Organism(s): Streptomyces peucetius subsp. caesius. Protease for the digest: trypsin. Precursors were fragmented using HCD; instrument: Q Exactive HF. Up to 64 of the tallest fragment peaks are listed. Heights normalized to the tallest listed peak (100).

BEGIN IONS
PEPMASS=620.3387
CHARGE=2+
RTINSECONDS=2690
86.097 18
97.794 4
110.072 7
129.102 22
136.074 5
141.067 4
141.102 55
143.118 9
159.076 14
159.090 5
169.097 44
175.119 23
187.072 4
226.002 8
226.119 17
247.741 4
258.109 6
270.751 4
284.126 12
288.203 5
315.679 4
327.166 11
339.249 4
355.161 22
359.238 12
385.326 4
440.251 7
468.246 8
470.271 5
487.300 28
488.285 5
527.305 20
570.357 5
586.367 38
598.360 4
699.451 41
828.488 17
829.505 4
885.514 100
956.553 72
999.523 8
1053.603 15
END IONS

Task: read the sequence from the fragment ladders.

Charge 2+ and m/z 620.3387 put the neutral mass of the precursor at 1238.663 Da.

y ladder (C-terminus first), start = water + proton (19.018):
y1 175.119: +156.101 = R
y2 288.203: +113.084 = L/I
y3 359.238: +71.035 = A
y4 487.300: +128.062 = Q
y5 586.367: +99.067 = V
y6 699.451: +113.084 = L/I
y7 828.488: +129.037 = E
y8 885.514: +57.026 = G
y9 956.553: +71.039 = A
y10 1053.603: +97.050 = P
Whole peptide (MH+) minus the last y ion: 186.07 = tentatively W, or A + D, or E + G, order unknown

b series (read from the N-terminus; start 1.007, a proton):
b? 187.072: +186.065 = tentatively W, or A + D, or E + G, order unknown
b? 284.126: +97.054 = P
b? 355.161: +71.035 = A

These singly charged ions give only part of the sequence: <186.065>PAGELVQALR. Any L could be I.

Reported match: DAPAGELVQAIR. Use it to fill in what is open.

- DA: calculated 186.064, observed 186.065
Whole peptide: calculated 1238.662 Da, measured 1238.663.

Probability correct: 99%
Identified fragments: 86.097: Imm-L/I; 141.102: int AP-CO; 159.076: a2; 169.097: int AP; 175.119: y1; 187.072: b2; 226.119: int PAG; 258.109: int AGE; 284.126: b3; 288.203: y2; 327.166: a4; 355.161: b4; 359.238: y3; 468.246: int PAGEL; 470.271: y4-NH3; 487.300: y4; 527.305: y10^2+; 586.367: y5; 699.451: y6; 828.488: y7; 885.514: y8; 956.553: y9; 1053.603: y10